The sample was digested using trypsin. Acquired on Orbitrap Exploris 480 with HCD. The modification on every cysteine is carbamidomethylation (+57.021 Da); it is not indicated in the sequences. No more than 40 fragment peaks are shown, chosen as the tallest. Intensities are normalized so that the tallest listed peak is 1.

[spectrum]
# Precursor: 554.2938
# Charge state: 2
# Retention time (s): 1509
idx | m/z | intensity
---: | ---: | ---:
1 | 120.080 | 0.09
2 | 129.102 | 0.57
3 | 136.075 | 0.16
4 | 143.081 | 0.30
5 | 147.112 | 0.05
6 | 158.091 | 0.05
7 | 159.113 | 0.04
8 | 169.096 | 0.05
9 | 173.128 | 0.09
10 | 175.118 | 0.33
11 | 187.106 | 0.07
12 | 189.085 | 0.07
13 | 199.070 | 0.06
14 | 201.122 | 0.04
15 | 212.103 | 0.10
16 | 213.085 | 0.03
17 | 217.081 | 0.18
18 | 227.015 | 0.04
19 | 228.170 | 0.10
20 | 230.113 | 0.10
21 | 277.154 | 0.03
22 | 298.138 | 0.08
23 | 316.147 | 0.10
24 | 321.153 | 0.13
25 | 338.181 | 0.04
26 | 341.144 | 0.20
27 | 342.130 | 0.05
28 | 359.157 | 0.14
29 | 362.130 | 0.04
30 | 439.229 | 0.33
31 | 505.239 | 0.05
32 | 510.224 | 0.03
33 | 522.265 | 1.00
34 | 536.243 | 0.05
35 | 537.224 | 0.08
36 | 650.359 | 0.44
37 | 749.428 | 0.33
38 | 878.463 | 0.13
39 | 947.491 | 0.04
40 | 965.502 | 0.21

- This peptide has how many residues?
  It contains 9 residues.

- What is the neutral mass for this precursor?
  1106.573 Da, calculated as (m/z − 1.00728) × 2.

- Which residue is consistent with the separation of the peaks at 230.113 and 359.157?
  Gap 129.044: glutamate (E), residue mass 129.043.

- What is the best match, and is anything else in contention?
  [+43.0058]-VSEVKPSYR, 90%

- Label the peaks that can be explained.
  Imm-Y (136.075), b1+ (143.081), y1-NH3+ (158.091), y1+ (175.118), SE-CO internal (189.085), SE-H2O internal (199.070), b2-H2O+ (212.103), SE internal (217.081), VK internal (228.170), b2+ (230.113), SEV-H2O internal (298.138), SEV internal (316.147), y2-NH3+ (321.153), y2+ (338.181), b3-H2O+ (341.144), b3+ (359.157), y4-NH3+ (505.239), y4+ (522.265), y5+ (650.359), y6+ (749.428), y7+ (878.463), y8-H2O+ (947.491), y8+ (965.502)

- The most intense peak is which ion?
  m/z 522.265 represents y4+, namely the last 4 residues (PSYR), charge 1+.

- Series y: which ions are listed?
  y1, y2, y4, y5, y6, y7 and y8.